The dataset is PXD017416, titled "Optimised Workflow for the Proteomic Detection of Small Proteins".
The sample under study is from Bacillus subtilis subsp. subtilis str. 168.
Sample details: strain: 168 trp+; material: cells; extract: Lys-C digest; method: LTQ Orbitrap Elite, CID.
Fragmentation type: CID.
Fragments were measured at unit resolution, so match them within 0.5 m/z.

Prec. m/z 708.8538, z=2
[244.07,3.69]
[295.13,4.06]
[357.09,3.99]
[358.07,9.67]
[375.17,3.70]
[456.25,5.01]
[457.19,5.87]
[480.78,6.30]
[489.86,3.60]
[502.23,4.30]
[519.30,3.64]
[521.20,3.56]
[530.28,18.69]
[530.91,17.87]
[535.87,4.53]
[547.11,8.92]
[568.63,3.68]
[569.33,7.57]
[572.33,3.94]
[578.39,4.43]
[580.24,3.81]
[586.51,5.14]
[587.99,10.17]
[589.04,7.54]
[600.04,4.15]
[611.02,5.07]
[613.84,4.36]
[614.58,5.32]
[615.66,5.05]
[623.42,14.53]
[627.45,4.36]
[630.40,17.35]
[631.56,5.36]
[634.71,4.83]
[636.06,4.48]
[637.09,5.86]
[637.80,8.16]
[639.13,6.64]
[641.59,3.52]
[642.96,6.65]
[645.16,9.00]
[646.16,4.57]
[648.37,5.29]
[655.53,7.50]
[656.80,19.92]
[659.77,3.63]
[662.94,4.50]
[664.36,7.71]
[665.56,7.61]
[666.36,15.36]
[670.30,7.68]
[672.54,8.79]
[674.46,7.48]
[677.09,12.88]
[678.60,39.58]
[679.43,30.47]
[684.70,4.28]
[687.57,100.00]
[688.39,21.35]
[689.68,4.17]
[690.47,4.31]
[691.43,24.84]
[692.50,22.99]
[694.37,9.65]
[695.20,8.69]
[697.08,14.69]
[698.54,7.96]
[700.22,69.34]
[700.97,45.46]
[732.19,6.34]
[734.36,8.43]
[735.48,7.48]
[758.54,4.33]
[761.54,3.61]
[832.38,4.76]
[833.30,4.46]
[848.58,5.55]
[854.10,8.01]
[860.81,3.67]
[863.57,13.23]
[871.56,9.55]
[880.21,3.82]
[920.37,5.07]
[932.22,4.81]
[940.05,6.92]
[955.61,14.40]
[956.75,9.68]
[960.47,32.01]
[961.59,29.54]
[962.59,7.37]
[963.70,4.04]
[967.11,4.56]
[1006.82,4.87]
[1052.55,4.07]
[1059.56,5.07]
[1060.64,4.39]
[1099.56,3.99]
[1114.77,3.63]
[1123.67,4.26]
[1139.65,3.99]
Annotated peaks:
y4: 569.33
y6 +FF: 863.57
y7 +P: 960.47
y8 +V: 1059.56
y8++: 530.28
y9++ +D: 587.99
y10++ +A: 623.42
b3 +[Carbamyl]-QAD: 358.07
b4 +V: 457.19
precursor-H2O++: 700.22
Proposed peptides:
1. [Carbamyl]-QADVPFFHERK: 90%
Mods: carbamylation on the N-terminus
Chemical formula: C64H93N19O18
Matched intensity: 18%
Bond coverage: 6 of 10
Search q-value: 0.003
From protein: Kinase-associated lipoprotein B (kapB, Q08429)
Protein positions: 52-62
Neutral mass: 1415.693 Da
Residues whose order the peaks leave open: H8-K11